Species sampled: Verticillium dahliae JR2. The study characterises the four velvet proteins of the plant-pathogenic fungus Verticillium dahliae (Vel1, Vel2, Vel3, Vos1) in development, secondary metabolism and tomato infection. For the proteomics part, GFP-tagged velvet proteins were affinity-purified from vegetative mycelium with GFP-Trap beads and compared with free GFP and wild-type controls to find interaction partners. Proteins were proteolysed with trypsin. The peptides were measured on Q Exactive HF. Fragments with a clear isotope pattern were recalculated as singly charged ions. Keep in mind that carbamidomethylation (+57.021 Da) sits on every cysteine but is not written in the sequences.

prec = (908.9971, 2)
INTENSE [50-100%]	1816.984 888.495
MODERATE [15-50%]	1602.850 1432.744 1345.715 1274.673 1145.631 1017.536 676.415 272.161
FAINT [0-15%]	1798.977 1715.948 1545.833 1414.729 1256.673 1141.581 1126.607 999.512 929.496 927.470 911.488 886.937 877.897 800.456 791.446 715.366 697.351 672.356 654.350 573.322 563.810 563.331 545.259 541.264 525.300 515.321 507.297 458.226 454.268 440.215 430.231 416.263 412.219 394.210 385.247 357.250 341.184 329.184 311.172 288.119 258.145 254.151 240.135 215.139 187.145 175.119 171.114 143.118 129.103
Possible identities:
1) TIGLSAEKEPDIFGAIR (firm)
Error: +3.6 ppm
Share of listed intensity explained: 91%
Observed mass: 1815.980 Da
Order not shown by the fragments: G14-I16
Peak annotations:
175.119  y1
416.263  y4
563.331  y5
676.415  y6
791.446  y7
888.495  y8
1017.536  y9
1145.631  y10
573.322  y10(2+)
1274.673  y11
1345.715  y12
1432.744  y13
1545.833  y14
1602.850  y15
1715.948  y16
215.139  b2
272.161  b3
385.247  b4
672.356  b7
800.456  b8
929.496  b9
1141.581  b11
1256.673  y11-H2O
1414.729  y13-H2O
254.151  b3-H2O
454.268  b5-H2O
525.300  b6-H2O
654.350  b7-H2O
911.488  b9-H2O
187.145  a2
357.250  a4
1816.984  p
143.118  internal IG-CO
171.114  internal IG
240.135  internal EK-H2O
258.145  internal EK
288.119  internal SAE
311.172  internal AEK-H2O
329.184  internal AEK
458.226  internal AEKE